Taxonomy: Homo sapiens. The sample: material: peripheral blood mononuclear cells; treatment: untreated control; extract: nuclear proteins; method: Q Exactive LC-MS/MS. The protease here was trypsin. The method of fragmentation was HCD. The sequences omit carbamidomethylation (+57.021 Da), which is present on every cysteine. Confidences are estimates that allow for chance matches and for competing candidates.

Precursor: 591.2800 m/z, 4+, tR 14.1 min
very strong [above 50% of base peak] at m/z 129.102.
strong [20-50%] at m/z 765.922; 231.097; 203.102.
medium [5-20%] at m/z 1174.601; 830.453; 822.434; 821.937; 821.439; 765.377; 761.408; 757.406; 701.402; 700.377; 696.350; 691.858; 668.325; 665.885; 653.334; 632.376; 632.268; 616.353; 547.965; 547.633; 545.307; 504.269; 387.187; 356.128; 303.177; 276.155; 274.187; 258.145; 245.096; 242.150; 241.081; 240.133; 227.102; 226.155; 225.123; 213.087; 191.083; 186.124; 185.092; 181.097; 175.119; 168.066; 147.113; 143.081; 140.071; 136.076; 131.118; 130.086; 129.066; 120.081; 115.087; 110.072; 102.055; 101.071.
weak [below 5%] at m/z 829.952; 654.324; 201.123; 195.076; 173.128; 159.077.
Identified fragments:
147.113 → y1
276.155 → y2
203.102 → y3++
504.269 → y4
761.408 → y6
1174.601 → y11
700.377 → y13++
668.325 → y18+++
231.097 → b2
129.102 → y1-H2O
130.086 → y1-NH3
258.145 → y2-H2O
387.187 → y3-H2O
691.858 → y13-NH3++
213.087 → b2-H2O
102.055 → imm(E)
Proposed peptides:
#1 TEEPM(+15.99)ETEPKGAADVEKVEEK	90%
Theoretical neutral mass: 2361.0894 Da; Error: +0.7 ppm; Explained intensity: 41%; Protein: Chromodomain-helicase-DNA-binding protein 4 (CHD4, Q14839); Position in protein: 1627-1647; Organism: Homo sapiens; Observed mass: 2361.091 Da; Residues the ladder does not order: T1-E2, P4-E8, P9-K10, G11-V15, E16-K17